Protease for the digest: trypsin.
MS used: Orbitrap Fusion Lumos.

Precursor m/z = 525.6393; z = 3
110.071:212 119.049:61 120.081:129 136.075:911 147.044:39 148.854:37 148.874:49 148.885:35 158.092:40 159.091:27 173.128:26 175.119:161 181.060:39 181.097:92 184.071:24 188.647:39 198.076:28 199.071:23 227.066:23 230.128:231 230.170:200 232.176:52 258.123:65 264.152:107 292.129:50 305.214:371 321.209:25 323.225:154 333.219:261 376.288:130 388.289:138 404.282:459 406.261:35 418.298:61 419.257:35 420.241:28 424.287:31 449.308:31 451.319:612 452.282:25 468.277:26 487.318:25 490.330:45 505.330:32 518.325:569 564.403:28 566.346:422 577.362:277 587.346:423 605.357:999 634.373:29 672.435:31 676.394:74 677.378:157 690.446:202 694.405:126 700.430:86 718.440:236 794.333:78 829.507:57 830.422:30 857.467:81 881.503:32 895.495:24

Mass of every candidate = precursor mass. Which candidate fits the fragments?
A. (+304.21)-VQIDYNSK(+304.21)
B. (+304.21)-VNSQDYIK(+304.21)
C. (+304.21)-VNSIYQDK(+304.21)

(+304.21)-VNSIYQDK(+304.21), candidate C. Matched b and y ions stand at 2 for A, 5 for B and 9 for C.

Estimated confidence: 0.99
Annotated peaks: 136.075 [Y immonium], 292.129 [int YQ], 305.214 [whole tag], 376.288 [a1], 404.282 [b1], 451.319 [y1], 490.330 [a2], 518.325 [b2], 566.346 [y2], 577.362 [a3], 587.346 [b3-H2O], 605.357 [b3], 676.394 [y3-H2O], 677.378 [y3-NH3], 690.446 [a4], 694.405 [y3], 700.430 [b4-H2O], 718.440 [b4], 857.467 [y4], 881.503 [b5]